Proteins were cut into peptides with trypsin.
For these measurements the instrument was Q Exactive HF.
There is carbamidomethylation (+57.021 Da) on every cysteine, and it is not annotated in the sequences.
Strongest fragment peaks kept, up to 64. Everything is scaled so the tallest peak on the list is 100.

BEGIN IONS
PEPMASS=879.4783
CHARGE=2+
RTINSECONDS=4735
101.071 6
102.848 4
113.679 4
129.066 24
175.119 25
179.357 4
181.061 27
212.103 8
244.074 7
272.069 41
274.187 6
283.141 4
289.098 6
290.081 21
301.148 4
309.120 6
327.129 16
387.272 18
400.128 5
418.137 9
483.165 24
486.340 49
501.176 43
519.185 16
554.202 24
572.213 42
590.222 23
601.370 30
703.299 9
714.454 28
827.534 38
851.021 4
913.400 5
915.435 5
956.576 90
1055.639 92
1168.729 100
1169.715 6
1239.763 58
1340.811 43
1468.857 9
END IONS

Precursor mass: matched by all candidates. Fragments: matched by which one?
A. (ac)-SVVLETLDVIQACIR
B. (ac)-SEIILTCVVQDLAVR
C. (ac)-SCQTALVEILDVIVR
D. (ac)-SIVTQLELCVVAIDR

C: (ac)-SCQTALVEILDVIVR.

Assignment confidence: 90%
Fragment matches: immonium Q (101.07), y1 (175.12), b2-H2O (272.07), y2 (274.19), int QTA-H2O (283.14), int CQ (289.10), b2 (290.08), int QTA (301.15), y3 (387.27), b3-H2O (400.13), b3 (418.14), y4 (486.34), b4-H2O (501.18), b4 (519.19), b5-H2O (572.21), b5 (590.22), y5 (601.37), b6 (703.30), y6 (714.45), y7 (827.53), b8-H2O (913.40), y8 (956.58), y9 (1055.64), y10 (1168.73), y11 (1239.76), y12 (1340.81), y13 (1468.86)